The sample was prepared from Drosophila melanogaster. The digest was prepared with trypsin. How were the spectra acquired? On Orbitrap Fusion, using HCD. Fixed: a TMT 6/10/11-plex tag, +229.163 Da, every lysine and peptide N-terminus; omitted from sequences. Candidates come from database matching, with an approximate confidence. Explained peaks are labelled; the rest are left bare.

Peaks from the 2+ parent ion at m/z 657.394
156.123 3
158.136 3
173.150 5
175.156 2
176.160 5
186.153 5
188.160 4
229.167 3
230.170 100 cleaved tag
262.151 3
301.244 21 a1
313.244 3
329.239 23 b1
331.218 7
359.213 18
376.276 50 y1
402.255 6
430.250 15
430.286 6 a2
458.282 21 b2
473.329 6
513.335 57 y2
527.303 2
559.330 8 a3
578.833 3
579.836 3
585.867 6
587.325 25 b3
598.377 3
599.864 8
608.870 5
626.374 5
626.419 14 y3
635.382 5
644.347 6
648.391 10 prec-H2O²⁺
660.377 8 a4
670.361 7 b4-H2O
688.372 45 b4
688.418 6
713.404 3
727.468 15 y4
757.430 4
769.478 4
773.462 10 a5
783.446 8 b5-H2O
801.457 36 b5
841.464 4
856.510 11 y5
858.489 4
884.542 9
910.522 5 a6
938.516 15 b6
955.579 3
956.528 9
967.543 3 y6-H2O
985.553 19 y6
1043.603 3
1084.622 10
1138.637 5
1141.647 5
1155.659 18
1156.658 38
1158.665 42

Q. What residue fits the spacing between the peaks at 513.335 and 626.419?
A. The step is 113.084; leucine or isoleucine (L/I) has residue mass 113.084 and matches it.

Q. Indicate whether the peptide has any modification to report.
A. Negative.

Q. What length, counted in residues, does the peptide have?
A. It has 7 residues.

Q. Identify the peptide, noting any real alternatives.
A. VEETIHK
Probability: 99%